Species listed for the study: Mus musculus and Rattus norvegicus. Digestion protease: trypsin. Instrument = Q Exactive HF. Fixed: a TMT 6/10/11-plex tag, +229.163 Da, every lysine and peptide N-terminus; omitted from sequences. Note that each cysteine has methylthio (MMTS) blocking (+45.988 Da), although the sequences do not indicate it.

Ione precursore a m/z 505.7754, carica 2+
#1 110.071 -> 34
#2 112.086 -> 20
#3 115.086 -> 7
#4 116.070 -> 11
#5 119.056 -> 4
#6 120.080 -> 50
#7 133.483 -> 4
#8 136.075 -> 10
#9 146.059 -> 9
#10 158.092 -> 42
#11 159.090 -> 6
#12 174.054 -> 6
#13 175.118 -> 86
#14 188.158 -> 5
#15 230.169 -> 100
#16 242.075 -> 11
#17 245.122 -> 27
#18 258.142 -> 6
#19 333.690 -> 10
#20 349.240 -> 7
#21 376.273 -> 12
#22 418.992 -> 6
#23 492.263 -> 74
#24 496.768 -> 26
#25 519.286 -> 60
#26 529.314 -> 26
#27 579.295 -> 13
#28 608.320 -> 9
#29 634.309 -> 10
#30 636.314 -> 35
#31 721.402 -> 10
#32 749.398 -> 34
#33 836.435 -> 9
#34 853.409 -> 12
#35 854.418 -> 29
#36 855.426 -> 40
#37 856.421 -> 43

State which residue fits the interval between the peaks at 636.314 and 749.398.
Delta = 113.084; match: leucine or isoleucine (L/I) (residue mass 113.084).

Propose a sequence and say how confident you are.
FDSGLSR
Conf.: confident
Runners-up: none close

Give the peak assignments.
| m/z | ion |
|---|---|
| 175.118 | y1 +R |
| 519.286 | y5 |
| 634.309 | y6 +D |
| 492.263 | b2 +FD |
| 579.295 | b3 +S |
| 636.314 | b4 +G |
| 749.398 | b5 +L |
| 836.435 | b6 +S |
| 158.092 | y1-NH3 |
| 245.122 | y2-NH3 |
| 349.240 | a1 |
| 608.320 | a4 |
| 721.402 | a5 |
| 496.768 | precursor-H2O²⁺ |
| 258.142 | int(SGL) |
| 112.086 | imm(R-NH3) |
| 120.080 | imm(F) |
| 230.169 | intact tag |

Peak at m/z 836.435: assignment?
m/z 836.435 is b6: the first 6 residues (FDSGLS), charge 1+.